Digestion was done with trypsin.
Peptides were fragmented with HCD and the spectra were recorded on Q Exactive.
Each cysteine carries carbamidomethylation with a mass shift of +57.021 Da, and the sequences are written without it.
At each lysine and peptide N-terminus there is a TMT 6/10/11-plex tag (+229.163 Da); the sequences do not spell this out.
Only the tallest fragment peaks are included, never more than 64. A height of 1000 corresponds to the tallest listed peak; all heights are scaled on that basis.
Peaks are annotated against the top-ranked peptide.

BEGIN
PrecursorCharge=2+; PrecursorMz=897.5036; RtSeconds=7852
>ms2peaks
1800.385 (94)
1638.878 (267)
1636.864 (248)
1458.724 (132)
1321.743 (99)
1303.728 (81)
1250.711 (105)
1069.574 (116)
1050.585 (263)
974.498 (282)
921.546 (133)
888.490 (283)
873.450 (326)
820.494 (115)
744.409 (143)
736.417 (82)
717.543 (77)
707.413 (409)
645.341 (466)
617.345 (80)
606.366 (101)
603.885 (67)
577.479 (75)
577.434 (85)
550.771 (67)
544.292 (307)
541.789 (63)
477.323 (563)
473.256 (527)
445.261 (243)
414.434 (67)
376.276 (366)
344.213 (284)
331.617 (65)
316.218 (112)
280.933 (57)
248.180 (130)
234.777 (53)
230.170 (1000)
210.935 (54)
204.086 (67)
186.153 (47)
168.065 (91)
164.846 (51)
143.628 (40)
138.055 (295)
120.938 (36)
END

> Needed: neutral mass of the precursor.
That works out to 1792.993 Da: (m/z − 1.00728) × 2.

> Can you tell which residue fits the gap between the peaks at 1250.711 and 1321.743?
gap=71.032; residue=alanine (A); residue mass=71.037

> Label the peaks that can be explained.
intact tag 230.170, a1 316.218, b1 344.213, y1 376.276, a2 445.261, b2 473.256, y2 477.323, b3 544.292, y3 606.366, y9-NH3^2 617.345, b4 645.341, y4 707.413, b5 744.409, y5 820.494, b6 873.450, precursor-H2O^2 888.490, y6 921.546, b7 974.498, y7 1050.585, b8-H2O 1069.574, y9 1250.711, y10-H2O 1303.728, y10 1321.743

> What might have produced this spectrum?
NEATVETLTETK - probable

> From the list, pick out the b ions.
b1, b2, b3, b4, b5, b6 and b7.

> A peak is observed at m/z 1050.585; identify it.
Ion y7 is the peak at m/z 1050.585: the last 7 residues (ETLTETK), charge 1+.